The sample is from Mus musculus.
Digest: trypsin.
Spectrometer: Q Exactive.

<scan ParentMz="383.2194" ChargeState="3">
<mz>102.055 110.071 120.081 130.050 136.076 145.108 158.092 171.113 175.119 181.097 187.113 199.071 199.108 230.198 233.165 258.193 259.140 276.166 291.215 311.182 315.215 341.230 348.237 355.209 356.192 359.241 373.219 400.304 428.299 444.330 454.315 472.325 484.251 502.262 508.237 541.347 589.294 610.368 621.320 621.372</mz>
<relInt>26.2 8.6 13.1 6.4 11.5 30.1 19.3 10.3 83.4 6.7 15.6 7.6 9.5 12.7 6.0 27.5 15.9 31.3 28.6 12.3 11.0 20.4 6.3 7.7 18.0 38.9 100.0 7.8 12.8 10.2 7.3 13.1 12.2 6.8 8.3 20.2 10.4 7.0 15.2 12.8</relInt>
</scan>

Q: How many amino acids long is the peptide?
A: 9 amino acid residues.

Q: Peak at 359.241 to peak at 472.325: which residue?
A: The gap equals 113.084 and corresponds to leucine or isoleucine (L/I), which has a residue mass of 113.084.

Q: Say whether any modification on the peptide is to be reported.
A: Yes, it bears an iTRAQ 4-plex tag on the N-terminus.

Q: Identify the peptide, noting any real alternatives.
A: [iTRAQ4plex]-LTISSEPTR 0.99

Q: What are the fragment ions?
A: immonium E at 102.06, whole tag at 145.11, y1-NH3 at 158.09, PT-CO internal at 171.11, y1 at 175.12, PT-H2O internal at 181.10, y3++ at 187.11, PT internal at 199.11, a1 at 230.20, b1 at 258.19, y2-NH3 at 259.14, y2 at 276.17, b2-H2O at 341.23, y3-H2O at 355.21, y3-NH3 at 356.19, b2 at 359.24, y3 at 373.22, a3 at 444.33, b3-H2O at 454.32, b3 at 472.33, y4-H2O at 484.25, y4 at 502.26, b4-H2O at 541.35, y5 at 589.29